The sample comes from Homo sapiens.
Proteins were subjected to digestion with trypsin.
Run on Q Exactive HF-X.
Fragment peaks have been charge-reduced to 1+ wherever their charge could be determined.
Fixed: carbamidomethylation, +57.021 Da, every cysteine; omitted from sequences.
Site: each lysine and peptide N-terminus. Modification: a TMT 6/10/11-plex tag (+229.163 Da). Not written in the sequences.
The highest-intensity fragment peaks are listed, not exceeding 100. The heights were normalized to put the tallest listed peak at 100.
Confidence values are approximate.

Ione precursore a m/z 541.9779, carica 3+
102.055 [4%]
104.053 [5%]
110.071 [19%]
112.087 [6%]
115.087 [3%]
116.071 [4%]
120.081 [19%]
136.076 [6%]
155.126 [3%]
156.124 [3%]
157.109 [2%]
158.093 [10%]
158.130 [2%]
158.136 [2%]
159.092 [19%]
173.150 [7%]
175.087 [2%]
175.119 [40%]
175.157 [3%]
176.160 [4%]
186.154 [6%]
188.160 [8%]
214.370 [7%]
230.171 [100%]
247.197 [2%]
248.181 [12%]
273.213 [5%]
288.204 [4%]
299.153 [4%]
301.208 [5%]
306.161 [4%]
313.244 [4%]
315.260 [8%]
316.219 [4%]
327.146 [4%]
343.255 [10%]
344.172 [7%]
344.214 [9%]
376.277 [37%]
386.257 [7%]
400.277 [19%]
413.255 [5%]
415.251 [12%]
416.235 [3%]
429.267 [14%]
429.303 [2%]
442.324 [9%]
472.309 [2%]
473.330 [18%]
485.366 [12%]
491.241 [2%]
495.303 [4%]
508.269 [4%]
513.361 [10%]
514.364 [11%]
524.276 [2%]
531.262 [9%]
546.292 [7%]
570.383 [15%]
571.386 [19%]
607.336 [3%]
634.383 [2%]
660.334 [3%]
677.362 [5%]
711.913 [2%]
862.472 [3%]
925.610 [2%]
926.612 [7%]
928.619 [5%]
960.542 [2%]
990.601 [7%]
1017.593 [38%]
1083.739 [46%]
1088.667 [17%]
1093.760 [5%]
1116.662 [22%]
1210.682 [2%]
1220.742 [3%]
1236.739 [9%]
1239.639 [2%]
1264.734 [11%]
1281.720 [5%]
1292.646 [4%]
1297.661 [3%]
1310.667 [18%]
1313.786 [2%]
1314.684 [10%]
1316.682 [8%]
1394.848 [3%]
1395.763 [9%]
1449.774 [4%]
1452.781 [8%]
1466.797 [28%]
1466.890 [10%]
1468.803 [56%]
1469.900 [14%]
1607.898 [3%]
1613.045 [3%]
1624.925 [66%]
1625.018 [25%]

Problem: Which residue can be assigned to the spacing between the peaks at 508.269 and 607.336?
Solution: gap=99.067; residue=valine (V); residue mass=99.068

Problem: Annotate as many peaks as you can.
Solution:
y1 175.119
y3 508.269
y4 607.336
b1 344.214
b2 415.251
b3 546.292
b4 660.334
b5 1017.593
b6 1116.662
y1-H2O 157.109
y1-NH3 158.093
y2-NH3 344.172
y3-NH3 491.241
a1 316.219
a6 1088.667
Imm-M 104.053
Imm-R-NH3 112.087
Imm-F 120.081
Imm-W 159.092
whole tag 230.171

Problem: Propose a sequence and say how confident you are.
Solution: {"NAMNKVFWR": "secure"}

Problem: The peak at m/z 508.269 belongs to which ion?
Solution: The peak at m/z 508.269 is y3: the last 3 residues (FWR), charge 1+.